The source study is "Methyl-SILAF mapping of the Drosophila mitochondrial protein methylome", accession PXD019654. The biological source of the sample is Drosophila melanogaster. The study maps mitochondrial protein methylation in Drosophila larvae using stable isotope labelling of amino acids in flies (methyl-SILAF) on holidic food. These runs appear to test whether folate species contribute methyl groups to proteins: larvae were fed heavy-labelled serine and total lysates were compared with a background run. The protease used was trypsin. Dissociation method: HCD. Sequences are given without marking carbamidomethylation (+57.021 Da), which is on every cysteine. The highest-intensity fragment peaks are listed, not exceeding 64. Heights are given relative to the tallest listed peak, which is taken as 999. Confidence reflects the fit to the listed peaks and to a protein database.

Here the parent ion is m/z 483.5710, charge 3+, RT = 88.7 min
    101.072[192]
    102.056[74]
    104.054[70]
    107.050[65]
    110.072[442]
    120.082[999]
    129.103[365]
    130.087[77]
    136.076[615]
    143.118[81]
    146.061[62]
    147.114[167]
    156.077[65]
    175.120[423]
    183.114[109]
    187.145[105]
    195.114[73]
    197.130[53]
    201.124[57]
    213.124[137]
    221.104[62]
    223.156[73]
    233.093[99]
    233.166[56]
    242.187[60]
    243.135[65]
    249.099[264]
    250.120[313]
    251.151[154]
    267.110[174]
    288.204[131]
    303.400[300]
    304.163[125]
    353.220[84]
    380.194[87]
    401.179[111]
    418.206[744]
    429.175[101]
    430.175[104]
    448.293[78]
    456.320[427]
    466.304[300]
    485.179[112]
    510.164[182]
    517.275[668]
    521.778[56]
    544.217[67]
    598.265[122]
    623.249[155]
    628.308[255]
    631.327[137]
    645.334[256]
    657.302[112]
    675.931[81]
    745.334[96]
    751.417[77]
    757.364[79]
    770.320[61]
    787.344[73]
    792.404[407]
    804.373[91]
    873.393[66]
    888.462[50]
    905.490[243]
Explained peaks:
175.120 → y1
304.163 → y2
418.206 → y3
517.275 → y4
645.334 → y5
792.404 → y6
905.490 → y7
521.778 → y8(2+)
544.217 → b4
657.302 → b5
804.373 → b6
401.179 → y3-NH3
628.308 → y5-NH3
888.462 → y7-NH3
787.344 → b6-NH3
250.120 → a2
223.156 → int(HL-CO)
249.099 → int(EH-H2O)
251.151 → int(HL)
267.110 → int(EH)
380.194 → int(EHL)
430.175 → int(YEH)
101.072 → immonium Q
102.056 → immonium E
110.072 → immonium H
120.082 → immonium F
136.076 → immonium Y
Peptide call: NYEHLFQVNER 99%
Molecular formula: C64H93N19O20
Error: +4.6 ppm
Intensity explained: 62%
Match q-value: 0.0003
Source protein: Mitochondrial import inner membrane translocase subunit Tim16 (blp, Q9VF08)
Observed mass: 1447.691 Da